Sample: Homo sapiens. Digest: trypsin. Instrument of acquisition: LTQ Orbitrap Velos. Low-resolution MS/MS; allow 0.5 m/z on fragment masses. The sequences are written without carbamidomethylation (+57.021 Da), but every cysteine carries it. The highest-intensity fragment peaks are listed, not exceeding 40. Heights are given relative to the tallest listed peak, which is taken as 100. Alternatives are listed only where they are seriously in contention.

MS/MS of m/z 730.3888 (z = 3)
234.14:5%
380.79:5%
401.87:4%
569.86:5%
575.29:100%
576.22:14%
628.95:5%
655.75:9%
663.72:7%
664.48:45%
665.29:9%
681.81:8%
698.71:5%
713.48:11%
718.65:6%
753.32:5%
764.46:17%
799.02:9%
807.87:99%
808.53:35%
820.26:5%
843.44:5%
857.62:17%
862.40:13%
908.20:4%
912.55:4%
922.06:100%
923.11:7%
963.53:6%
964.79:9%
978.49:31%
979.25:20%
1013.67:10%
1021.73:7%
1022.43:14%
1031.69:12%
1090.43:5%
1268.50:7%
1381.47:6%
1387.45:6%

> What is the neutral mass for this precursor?
It comes to 2188.145 Da, via (m/z − 1.00728) × 3.

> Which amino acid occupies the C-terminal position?
K, that is, lysine.

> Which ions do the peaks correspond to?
{"y2": 234.14, "y7": 862.40, "y9": 1090.43, "y14^2": 807.87, "y18^2": 1021.73, "b5": 575.29, "b7^2": 401.87, "b12^2": 664.48, "b14^2": 764.46, "b15^2": 857.62, "b16^2": 922.06, "b17^2": 978.49, "b18^2": 1022.43, "y14-H2O^2": 799.02, "b12-H2O^2 or b12-NH3^2": 655.75, "b5 isotope": 576.22}

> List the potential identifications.
FVRGDARPAEIDSLWEISK
How sure: 0.99

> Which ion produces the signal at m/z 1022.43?
That's b18^2 at m/z 1022.43, in other words the first 18 residues (FVRGDARPAEIDSLWEIS), charge 2+.

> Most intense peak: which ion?
m/z 575.29 represents b5, namely the first 5 residues (FVRGD), charge 1+.